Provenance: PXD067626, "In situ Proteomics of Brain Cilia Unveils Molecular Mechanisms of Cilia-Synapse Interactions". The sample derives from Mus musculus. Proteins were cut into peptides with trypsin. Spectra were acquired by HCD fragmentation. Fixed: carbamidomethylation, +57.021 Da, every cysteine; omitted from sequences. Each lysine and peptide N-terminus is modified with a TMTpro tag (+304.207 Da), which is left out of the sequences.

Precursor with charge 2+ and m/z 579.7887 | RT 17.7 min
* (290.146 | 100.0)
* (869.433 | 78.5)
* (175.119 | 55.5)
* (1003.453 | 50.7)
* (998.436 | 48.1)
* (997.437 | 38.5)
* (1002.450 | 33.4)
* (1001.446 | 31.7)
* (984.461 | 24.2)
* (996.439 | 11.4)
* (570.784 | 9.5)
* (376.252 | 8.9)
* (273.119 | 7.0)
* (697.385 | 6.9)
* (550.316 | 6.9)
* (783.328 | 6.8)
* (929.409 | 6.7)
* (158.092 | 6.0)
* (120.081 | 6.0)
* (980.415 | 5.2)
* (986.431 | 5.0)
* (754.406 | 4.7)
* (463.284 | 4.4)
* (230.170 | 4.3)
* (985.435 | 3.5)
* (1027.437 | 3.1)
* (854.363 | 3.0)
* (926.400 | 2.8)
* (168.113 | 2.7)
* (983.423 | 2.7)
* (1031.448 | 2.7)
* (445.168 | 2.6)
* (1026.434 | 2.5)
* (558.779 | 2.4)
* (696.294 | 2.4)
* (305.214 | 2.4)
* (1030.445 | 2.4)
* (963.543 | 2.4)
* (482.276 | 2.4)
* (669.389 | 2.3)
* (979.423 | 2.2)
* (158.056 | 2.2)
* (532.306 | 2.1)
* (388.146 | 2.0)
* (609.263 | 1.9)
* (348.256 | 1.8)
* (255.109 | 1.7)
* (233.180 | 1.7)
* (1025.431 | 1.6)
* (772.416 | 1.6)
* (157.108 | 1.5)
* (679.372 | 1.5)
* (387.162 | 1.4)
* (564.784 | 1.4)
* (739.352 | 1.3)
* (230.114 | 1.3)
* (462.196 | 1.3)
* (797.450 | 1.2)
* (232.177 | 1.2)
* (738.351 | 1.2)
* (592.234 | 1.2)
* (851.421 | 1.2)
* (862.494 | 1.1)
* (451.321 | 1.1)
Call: ASSFGDDR - 0.99
Modified residues: only the fixed ones
Formula: C42[13C]7H76N12[15N]2O18
Precursor error: -0.8 ppm
Backbone bonds with an ion: 7 of 7
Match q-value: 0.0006
Protein's organism: Mus musculus
Peak labels: y1+ at 175.12, y2+ at 290.15, y4+ at 462.20, y5+ at 609.26, y6+ at 696.29, y7+ at 783.33, b1+ at 376.25, b2+ at 463.28, b3+ at 550.32, b4+ at 697.39, b5+ at 754.41, b6+ at 869.43, b7+ at 984.46, y1-H2O+ at 157.11, y1-NH3+ at 158.09, y2-NH3+ at 273.12, y3-H2O+ at 387.16, y3-NH3+ at 388.15, y4-NH3+ at 445.17, y5-NH3+ at 592.23, b3-H2O+ at 532.31, b4-H2O+ at 679.37, b6-H2O+ at 851.42, a1+ at 348.26, a4+ at 669.39, prec-H2O++ at 570.78, Imm-F at 120.08, tag ion at 305.21